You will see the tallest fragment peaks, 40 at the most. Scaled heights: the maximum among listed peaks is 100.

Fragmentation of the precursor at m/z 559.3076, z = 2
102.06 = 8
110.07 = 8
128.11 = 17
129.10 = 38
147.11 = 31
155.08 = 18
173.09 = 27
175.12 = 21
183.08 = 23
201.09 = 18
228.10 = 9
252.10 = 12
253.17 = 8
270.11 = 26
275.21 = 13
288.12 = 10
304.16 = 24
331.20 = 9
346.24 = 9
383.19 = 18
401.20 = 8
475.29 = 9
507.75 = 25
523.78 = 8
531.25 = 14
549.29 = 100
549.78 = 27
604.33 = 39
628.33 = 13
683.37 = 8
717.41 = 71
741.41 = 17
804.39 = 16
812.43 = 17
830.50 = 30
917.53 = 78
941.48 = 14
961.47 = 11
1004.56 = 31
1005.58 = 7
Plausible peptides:
* [Acetyl]-ASSLIEEAKK (confidence 0.99)
Modified residues: acetylation on the N-terminus | Precursor mass error: -1.8 ppm | Matched intensity: 55% | Cleavages seen: 9 of 9 | Protein match: Talin-1 (TLN1, Q9Y490) | Residues: 1162-1171 | Neutral mass: 1116.601 Da
Identified fragments: 102.06 E immonium; 129.10 y1-H2O; 147.11 y1; 173.09 a2; 183.08 b2-H2O; 201.09 b2; 270.11 b3-H2O; 275.21 y2; 288.12 b3; 346.24 y3; 383.19 b4-H2O; 401.20 b4; 475.29 y4; 604.33 y5; 717.41 y6; 830.50 y7; 917.53 y8; 1004.56 y9

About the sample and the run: The sample comes from Homo sapiens. Proteins were cut into peptides with trypsin. Fragmented by HCD.